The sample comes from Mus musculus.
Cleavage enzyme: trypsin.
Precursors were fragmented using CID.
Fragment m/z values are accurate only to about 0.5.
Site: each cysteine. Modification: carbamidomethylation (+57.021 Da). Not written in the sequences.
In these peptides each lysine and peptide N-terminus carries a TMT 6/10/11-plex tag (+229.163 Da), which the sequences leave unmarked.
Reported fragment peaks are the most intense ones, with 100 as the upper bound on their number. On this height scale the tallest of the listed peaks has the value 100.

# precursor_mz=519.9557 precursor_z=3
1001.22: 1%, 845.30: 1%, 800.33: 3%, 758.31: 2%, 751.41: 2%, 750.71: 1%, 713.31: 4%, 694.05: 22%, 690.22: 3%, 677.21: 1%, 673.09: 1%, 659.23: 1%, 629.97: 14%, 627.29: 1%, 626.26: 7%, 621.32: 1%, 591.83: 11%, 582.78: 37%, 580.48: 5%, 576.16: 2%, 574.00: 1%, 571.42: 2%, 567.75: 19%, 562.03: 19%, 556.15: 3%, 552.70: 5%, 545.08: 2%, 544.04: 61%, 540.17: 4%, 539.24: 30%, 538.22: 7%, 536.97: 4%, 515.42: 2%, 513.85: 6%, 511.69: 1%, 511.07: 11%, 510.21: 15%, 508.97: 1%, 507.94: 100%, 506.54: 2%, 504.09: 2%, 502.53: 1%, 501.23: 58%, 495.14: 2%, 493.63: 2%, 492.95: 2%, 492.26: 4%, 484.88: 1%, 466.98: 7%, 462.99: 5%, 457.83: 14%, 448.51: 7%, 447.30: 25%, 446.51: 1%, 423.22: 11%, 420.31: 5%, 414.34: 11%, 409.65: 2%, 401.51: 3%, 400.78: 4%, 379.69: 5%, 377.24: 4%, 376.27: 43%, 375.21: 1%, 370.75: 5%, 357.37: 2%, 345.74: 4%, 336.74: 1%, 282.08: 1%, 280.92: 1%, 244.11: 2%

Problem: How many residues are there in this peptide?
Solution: It has 11 residues.

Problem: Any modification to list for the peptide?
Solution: Modifications to report: none.

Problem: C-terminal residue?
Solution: It is lysine (K).

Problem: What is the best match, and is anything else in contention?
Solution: GSPSTVSSSYK
Estimated confidence: 0.99

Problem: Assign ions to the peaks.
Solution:
376.27 y1
377.24 y1 M+1
379.69 b6(2+)
400.78 y5(2+)
414.34 b7-H2O(2+)
423.22 b7(2+)
457.83 b8-H2O(2+)
501.23 y7(2+) or b9-H2O(2+)
510.21 b9(2+)
539.24 y2
544.04 y8(2+)
582.78 b10-H2O(2+)
591.83 b10(2+)
626.26 y3
627.29 y3 M+1
713.31 y4
758.31 b6
800.33 y5

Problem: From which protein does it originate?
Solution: Neurofilament medium polypeptide (Nefm, P08553), residues 43 to 53.